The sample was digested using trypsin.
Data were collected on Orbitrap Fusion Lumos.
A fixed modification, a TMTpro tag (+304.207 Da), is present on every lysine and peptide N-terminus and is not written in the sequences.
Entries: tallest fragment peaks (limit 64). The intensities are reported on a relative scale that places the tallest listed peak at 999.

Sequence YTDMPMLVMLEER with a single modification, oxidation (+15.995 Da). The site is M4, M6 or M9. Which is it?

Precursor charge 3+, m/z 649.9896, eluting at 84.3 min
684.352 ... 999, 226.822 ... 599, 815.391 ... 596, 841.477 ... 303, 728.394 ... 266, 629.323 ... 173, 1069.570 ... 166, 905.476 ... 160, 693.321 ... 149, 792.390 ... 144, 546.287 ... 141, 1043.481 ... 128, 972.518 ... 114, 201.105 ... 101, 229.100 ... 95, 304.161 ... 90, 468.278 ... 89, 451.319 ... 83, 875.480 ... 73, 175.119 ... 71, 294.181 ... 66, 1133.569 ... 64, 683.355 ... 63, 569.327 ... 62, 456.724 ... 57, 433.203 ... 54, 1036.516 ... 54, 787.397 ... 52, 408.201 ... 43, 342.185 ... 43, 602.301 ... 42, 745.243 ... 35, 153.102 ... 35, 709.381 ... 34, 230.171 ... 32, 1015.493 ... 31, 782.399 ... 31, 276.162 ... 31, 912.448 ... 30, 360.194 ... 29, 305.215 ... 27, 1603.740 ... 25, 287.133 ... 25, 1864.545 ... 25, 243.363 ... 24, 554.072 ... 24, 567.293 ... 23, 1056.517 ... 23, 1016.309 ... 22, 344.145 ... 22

Checked against y5 at 693.321, y6 at 792.390 and y7 at 905.476: M9 fits, no fit for M6. Looking at y5 at 693.321, b4 at 815.391 and y7 at 905.476, the match is with M9, not with M4. Modification site M9, peptide YTDMPMLVM(ox)LEER.

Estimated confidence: 0.99
Ions assigned:
y1 +R: 175.119
y2 +E: 304.161
y3 +E: 433.203
y4 +L: 546.287
y5 +M(ox): 693.321
y6 +V: 792.390
y7 +L: 905.476
y8 +M: 1036.516
y9 +P: 1133.569
y9++: 567.293
b1 +Y: 468.278
b2 +T: 569.327
b3 +D: 684.352
b4 +M: 815.391
b5 +P: 912.448
b6 +M: 1043.481
y2-NH3: 287.133
y5-CH4SO: 629.323
y6-CH4SO: 728.394
y7-CH4SO: 841.477
y8-CH4SO: 972.518
y9-CH4SO: 1069.570
a4: 787.397
a6: 1015.493
internal MP-CO: 201.105
internal MP: 229.100
internal PML: 342.185
internal LVM(ox): 360.194
cleaved tag: 305.215